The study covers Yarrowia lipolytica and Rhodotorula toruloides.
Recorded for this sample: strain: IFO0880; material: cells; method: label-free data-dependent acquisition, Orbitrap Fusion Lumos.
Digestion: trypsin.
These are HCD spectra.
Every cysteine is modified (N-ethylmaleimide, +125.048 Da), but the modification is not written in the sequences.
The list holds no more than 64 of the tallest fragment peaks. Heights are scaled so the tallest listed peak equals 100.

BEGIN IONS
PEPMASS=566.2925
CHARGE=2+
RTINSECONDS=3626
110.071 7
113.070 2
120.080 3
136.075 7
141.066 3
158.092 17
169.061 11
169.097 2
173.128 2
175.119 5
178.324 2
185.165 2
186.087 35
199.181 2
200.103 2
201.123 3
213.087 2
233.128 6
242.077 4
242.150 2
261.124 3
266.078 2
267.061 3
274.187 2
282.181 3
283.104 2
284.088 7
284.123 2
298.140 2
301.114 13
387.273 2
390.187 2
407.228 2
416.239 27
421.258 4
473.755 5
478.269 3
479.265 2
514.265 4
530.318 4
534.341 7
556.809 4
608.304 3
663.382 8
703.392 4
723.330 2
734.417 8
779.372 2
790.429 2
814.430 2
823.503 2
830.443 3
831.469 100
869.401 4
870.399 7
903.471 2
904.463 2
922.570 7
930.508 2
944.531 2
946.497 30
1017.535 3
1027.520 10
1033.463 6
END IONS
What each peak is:
831.469,y7
186.087,b2
946.497,y8
416.239,y7(2+)
158.092,a2
301.114,b3
169.061,b2-NH3
734.417,y6
663.382,y5
284.088,b3-NH3
534.341,y4
175.119,y1
473.755,y8(2+)
421.258,y3
1017.535,y9
120.080,imm(F)
169.097,internal-PA
213.087,internal-DP
298.140,internal-PAE
283.104,b3-H2O
274.187,y2
284.123,internal-ADP
Best hit: NADPAELFVR
Probability: 0.99
Modified residues: none; Formula: C50H78N14O16; Calculated monoisotopic mass: 1130.5720 Da; Intensity explained: 68%; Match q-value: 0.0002